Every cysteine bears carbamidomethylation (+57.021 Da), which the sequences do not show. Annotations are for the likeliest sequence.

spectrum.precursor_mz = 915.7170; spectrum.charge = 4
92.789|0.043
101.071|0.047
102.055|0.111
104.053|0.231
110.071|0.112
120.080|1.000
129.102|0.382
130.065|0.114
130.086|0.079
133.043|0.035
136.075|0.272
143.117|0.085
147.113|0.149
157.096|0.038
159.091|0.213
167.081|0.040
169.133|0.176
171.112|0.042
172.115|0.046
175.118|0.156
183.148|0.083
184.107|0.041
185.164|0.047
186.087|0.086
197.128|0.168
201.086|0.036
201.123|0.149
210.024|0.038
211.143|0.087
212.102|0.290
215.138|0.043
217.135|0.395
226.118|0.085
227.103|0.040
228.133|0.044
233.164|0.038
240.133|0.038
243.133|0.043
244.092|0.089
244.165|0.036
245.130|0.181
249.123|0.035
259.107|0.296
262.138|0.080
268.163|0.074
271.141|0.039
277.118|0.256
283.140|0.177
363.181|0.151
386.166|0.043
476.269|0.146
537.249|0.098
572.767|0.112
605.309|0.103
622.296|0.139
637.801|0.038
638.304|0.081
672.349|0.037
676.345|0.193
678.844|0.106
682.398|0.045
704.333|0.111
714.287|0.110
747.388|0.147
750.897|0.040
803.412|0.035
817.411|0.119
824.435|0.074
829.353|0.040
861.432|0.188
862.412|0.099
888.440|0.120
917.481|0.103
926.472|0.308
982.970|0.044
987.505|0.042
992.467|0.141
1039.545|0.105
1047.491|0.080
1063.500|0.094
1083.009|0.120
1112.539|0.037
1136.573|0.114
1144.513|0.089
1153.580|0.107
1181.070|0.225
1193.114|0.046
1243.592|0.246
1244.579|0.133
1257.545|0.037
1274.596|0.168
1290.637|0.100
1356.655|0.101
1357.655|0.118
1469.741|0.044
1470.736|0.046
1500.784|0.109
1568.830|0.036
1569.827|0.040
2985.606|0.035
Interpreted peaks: imm(F) = 120.080 | a2 = 217.135 | y1-H2O = 129.102 | b11 = 1243.592 | imm(M) = 104.053 | y6 = 676.345 | y8 = 861.432 | b2 = 245.130 | int(PNA) = 283.140 | y12 = 1274.596 | y3 = 363.181 | y1 = 147.113 | y7 = 747.388 | y4 = 476.269 | y9 = 992.467 | b11²⁺ = 622.296 | b12 13C = 1357.655 | b20²⁺ = 1136.573 | b10²⁺ = 572.767 | imm(E) = 102.055 | b12²⁺ = 678.844 | y5 = 605.309 | b12 = 1356.655 | b9²⁺ = 537.249 | y10 = 1063.500 | b10 = 1144.513 | y12²⁺ 13C = 638.304 | y2 = 262.138 | y1-NH3 = 130.086 | imm(Q) = 101.071 | b13 13C = 1470.736 | b21²⁺ = 1193.114 | b13 = 1469.741 | int(NAAE) = 386.166 | b14 13C = 1569.827 | y12²⁺ = 637.801 | y12-NH3 = 1257.545 | b14 = 1568.830
Top candidate: MLAEDELRDAVLLVFANKQDLPNAMNAAEITDK selected as M+1
Certainty: fairly confident, 90%
Next best: none close
Modified residues: none | Molecular formula: C158H260N42O53S2 | Intensity explained: 49% | Cleavages seen: 19 of 32

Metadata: Material from Homo sapiens was analysed. Protein digestion was performed with trypsin. Tandem mass spectra were obtained by HCD.